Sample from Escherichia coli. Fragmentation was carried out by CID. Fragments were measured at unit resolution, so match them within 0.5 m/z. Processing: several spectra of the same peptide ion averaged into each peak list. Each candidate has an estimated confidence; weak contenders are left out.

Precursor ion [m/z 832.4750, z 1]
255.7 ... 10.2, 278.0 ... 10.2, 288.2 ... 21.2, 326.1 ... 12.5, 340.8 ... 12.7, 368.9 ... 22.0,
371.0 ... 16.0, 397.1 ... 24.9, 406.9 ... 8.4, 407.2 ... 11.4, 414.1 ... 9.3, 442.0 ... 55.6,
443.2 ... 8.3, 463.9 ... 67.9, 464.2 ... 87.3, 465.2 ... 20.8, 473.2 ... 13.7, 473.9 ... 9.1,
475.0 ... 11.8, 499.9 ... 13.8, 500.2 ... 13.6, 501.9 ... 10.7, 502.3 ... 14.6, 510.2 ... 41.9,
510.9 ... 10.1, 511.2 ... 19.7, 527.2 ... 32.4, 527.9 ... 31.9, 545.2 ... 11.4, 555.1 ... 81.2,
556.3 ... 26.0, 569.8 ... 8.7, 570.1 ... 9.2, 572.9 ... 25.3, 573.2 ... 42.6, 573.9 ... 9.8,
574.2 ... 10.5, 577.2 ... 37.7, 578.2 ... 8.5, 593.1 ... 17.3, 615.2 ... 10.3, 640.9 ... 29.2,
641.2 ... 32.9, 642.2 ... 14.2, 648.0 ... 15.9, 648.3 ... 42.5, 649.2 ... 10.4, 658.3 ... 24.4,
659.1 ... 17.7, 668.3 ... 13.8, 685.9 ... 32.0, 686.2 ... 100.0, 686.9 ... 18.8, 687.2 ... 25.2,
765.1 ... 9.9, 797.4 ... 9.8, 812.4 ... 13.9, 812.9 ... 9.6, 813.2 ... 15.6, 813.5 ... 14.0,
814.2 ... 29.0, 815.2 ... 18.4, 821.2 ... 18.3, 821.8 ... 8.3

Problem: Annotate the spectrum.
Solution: 686.2: b6 | 464.2: y3 | 555.1: b5 | 648.3: y5 | 577.2: y4 | 527.2: a5 | 465.2: y3 iso1 | 649.2: y5 iso1 | 278.0: y2 | 578.2: y4 iso1

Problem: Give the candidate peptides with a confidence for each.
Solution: ALALWMK, probability 0.98